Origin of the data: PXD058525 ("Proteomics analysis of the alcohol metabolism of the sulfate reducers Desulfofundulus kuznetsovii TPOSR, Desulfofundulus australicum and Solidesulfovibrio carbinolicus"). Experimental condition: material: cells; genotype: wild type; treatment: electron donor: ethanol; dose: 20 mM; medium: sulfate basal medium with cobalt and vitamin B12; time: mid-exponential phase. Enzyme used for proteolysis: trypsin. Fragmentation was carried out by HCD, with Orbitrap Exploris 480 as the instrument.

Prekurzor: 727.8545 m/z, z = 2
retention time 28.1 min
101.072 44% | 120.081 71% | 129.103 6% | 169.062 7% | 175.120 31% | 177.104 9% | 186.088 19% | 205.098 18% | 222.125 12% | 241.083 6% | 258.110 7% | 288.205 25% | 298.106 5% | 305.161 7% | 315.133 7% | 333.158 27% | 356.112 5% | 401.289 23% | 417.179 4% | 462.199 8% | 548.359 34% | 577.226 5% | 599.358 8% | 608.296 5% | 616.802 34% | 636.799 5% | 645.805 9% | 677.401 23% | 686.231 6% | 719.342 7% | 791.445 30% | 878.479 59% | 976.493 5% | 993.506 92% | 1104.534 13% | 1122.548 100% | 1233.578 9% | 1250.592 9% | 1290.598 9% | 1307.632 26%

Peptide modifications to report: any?
None.

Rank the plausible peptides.
#1 FGQEDSNEFLIR [99%]

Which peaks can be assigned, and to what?
175.12 y1, 288.21 y2, 401.29 y3, 548.36 y4, 677.40 y5, 791.45 y6, 878.48 y7, 993.51 y8, 1122.55 y9, 1307.63 y11, 205.10 b2, 333.16 b3, 462.20 b4, 577.23 b5, 1104.53 y9-H2O, 1233.58 y10-NH3, 616.80 y10-H2O++, 1290.60 y11-NH3, 645.81 y11-NH3++, 177.10 a2, 305.16 a3, 719.34 precursor-NH3++, 186.09 internal GQ, 258.11 internal QE, 315.13 internal GQE, 101.07 immonium Q, 120.08 immonium F

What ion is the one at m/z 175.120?
The peak at m/z 175.120 belongs to y1, i.e. the last residue (R), charge 1+.

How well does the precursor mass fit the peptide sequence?
Error +7.3 ppm vs. calculated m/z 727.8492.

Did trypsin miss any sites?
No, none.